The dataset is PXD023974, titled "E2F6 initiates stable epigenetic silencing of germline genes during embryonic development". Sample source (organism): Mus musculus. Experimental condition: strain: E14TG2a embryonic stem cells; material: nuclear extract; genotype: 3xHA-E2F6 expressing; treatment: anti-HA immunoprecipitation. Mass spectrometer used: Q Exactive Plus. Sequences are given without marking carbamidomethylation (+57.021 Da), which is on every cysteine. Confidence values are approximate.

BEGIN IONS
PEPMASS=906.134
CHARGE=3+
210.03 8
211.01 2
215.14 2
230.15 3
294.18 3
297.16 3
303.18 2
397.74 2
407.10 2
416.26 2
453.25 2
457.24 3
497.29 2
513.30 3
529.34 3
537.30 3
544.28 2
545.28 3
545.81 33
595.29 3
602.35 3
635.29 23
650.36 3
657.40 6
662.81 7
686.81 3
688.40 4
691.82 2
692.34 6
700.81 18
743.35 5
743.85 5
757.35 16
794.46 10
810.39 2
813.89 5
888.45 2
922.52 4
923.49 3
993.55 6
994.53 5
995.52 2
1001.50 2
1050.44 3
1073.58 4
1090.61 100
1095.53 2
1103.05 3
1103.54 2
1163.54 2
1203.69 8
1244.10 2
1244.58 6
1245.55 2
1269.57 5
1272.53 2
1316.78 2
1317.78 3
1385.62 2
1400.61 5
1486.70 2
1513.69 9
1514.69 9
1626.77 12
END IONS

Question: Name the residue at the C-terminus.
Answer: It is arginine (R).

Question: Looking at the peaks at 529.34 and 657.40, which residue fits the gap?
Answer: The gap equals 128.06 and corresponds to glutamine (Q), which has a residue mass of 128.06.

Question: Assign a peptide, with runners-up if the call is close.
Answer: KIEAAHCLACDMLIPAQHQLLQR
Confidence: high

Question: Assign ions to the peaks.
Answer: 1090.61 = y9; 545.81 = y9^2+; 635.29 = b11^2+; 700.81 = b12^2+; 757.35 = b13^2+; 1626.77 = b14; 794.46 = y6; 1514.69 = b13 iso1; 1513.69 = b13; 1203.69 = y10; 993.55 = y8; 657.40 = y5; 1269.57 = b11; 813.89 = b14^2+; 1400.61 = b12; 1073.58 = y9-NH3; 922.52 = y7; 650.36 = b6; 529.34 = y4; 297.16 = internal PAQ; 513.30 = b5; 537.30 = y9-NH3^2+; 602.35 = y10^2+; 1317.78 = y11 iso1; 1316.78 = y11; 416.26 = y3; 303.18 = y2; 810.39 = b7; 407.10 = internal CDM; 888.45 = y15-H2O^2+

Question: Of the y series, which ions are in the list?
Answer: y2, y3, y4, y5, y6, y7, y8, y9, y10 and y11.

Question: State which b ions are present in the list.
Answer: b5, b6, b7, b11, b12, b13 and b14.